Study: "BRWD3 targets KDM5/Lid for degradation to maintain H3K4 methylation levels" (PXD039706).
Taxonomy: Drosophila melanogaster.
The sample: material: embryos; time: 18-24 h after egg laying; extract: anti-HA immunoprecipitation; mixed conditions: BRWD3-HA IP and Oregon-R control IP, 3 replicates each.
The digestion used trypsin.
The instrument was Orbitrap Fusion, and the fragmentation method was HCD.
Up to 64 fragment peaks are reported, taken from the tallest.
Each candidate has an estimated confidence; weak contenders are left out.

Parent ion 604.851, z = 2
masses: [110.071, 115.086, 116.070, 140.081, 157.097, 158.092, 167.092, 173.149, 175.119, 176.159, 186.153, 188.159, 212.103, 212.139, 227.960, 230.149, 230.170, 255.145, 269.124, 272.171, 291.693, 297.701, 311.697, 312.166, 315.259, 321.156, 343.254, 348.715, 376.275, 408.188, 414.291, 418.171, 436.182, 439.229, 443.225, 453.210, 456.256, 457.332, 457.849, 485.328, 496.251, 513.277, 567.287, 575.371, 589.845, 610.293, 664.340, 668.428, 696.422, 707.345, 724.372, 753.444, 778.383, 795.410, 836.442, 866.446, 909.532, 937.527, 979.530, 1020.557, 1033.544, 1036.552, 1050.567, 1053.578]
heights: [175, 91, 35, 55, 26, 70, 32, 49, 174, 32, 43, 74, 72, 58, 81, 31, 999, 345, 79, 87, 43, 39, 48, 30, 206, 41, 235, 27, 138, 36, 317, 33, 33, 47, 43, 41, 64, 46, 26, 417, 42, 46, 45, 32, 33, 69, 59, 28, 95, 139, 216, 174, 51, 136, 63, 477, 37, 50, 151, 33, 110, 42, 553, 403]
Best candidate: [TMT6plex]-IAAPNGPSPR
Certainty: 0.99
Also possible: -
Elemental formula: C50[13C]4H90N15[15N]O15
Matched intensity: 63%
Backbone bonds with an ion: 7 of 9
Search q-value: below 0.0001
Taxon: Drosophila melanogaster
Observed mass: 1207.687 Da
Fragment matches: [(158.092, "y1-NH3"), (175.119, "y1"), (212.103, "internal-PN"), (230.170, "intact tag"), (255.145, "y2-NH3"), (269.124, "internal-PNG"), (272.171, "y2"), (315.259, "a1"), (343.254, "b1"), (414.291, "b2"), (439.229, "y4-NH3"), (453.210, "internal-PNGPS"), (456.256, "y4"), (457.332, "a3"), (485.328, "b3"), (496.251, "y5-NH3"), (513.277, "y5"), (610.293, "y6-NH3"), (668.428, "a5"), (696.422, "b5"), (707.345, "y7-NH3"), (724.372, "y7"), (753.444, "b6"), (778.383, "y8-NH3"), (795.410, "y8"), (866.446, "y9"), (909.532, "a8"), (937.527, "b8")]